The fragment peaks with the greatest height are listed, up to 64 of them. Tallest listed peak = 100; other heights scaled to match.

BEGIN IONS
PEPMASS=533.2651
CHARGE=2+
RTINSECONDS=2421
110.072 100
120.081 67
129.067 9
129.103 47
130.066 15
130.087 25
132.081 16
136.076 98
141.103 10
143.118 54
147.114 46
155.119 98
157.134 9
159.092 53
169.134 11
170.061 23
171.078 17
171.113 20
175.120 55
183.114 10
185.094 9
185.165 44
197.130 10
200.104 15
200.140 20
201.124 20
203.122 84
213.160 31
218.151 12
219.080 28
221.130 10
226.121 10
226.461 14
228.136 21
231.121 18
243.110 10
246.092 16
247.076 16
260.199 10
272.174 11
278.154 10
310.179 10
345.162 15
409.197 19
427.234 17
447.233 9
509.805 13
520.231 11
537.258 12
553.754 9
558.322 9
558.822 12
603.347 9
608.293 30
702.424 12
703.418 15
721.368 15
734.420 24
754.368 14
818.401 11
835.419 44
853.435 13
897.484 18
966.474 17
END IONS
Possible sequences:
#1 VMNIAQMMK | almost certain
PTMs: none
Backbone bonds with an ion: 8 of 8
Precursor neutral mass: 1064.516 Da
Ion assignments:
147.114  y_1
278.154  y_2
409.197  y_3
537.258  y_4
608.293  y_5
721.368  y_6
835.419  y_7
966.474  y_8
231.121  b_2
345.162  b_3
129.103  y_1-H2O
130.087  y_1-NH3
520.231  y_4-NH3
818.401  y_7-NH3
203.122  a_2
427.234  int(NIAQ)

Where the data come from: The peptides come from proteins digested with trypsin. Fragmentation | HCD.